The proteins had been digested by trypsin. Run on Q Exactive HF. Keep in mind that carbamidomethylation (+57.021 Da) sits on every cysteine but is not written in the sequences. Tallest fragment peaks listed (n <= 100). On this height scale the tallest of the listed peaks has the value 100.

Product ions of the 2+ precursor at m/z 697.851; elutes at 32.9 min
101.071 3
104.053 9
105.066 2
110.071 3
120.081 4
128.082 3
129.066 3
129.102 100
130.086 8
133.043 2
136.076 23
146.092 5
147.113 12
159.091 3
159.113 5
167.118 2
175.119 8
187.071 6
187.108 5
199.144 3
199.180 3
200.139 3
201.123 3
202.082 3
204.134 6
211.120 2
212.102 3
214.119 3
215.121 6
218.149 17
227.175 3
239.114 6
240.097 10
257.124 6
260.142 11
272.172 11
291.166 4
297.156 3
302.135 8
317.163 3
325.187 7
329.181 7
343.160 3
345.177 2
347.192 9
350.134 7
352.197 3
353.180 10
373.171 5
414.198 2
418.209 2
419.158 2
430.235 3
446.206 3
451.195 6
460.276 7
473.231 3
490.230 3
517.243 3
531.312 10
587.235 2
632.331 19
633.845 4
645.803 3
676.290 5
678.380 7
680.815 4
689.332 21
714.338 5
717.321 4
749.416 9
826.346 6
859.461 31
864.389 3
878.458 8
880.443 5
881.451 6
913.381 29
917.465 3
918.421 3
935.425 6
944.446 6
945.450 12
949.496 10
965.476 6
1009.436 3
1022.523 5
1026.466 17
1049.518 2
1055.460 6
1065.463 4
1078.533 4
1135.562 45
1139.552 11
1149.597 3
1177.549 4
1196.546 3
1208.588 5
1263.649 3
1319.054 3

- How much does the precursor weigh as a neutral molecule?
  1393.687 Da, where the mass equals 2 times (m/z − 1.00728).

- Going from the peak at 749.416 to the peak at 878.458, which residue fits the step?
  With a residue mass of 129.043, glutamate (E) matches the gap of 129.042.

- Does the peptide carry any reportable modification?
  No, there is none to report.

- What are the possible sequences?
  MKGEAEAFAIEAK (prob. 0.99)

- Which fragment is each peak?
  104.053  imm. M
120.081  imm. F
129.102  y1-H2O
130.086  y1-NH3
147.113  y1
200.139  y2-H2O
201.123  y2-NH3
218.149  y2
260.142  b2
317.163  b3
329.181  y3-H2O
347.192  y3
418.209  a4
446.206  b4
460.276  y4
517.243  b5
531.312  y5
632.331  y12++
678.380  y6
689.332  precursor-NH3++
717.321  b7
749.416  y7
864.389  b8
878.458  y8
935.425  b9
949.496  y9
1078.533  y10
1135.562  y11
1177.549  b11
1263.649  y12